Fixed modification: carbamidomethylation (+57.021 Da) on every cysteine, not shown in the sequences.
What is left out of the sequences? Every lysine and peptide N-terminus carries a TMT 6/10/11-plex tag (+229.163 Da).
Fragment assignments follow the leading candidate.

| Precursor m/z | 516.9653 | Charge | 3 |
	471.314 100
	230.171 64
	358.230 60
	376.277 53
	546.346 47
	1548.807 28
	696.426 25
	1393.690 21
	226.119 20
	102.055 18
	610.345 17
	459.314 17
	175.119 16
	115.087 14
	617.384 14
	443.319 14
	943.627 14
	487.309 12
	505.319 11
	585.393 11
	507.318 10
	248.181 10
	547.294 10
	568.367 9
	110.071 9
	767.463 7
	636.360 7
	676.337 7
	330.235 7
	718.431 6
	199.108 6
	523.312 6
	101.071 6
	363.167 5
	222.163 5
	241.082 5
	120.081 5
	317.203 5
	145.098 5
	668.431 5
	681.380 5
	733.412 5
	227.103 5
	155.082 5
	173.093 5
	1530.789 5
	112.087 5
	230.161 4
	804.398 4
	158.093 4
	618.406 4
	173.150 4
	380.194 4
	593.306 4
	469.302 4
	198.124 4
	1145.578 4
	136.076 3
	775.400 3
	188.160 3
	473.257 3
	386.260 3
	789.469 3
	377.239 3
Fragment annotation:
376.277 y1 +K
523.312 y2 +M[+15.9949]
610.345 y3 +S
681.380 y4 +A
358.230 b1 +Q
471.314 b2 +I
568.367 b3 +P
696.426 b4 +Q
767.463 b5 +A
459.314 y2-CH4SO
546.346 y3-CH4SO
617.384 y4-CH4SO
718.431 y5-CH4SO
789.469 y6-CH4SO
330.235 a1
443.319 a2
668.431 a4
101.071 imm(Q)
230.171 cleaved tag
First choice: QIPQATASM[+15.9949]K
Conf.: 0.99
Calculated monoisotopic mass: 1547.8747 Da; Bonds covered: 9 of 9; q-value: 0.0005; Source protein: D-3-phosphoglycerate dehydrogenase (PHGDH, O43175); Protein positions: 120-129; Organism: Homo sapiens; Measured neutral mass: 1547.874 Da; Stretches of unproven order: none

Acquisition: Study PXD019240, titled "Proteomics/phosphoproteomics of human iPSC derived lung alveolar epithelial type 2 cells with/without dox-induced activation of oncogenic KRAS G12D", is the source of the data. Derived from Homo sapiens. Conditions of this sample: strain: iPSC line with NKX2-1 GFP and SFTPC tdTomato reporters; material: iPSC-derived alveolar epithelial type 2 cells; genotype: doxycycline-inducible KRAS G12D in AAVS1; extract: whole proteome; tmt mix: doxycycline vs vehicle. Enzyme used for proteolysis: trypsin. Run on Q Exactive HF-X. The software merged each recognised isotope cluster into one peak at charge 1.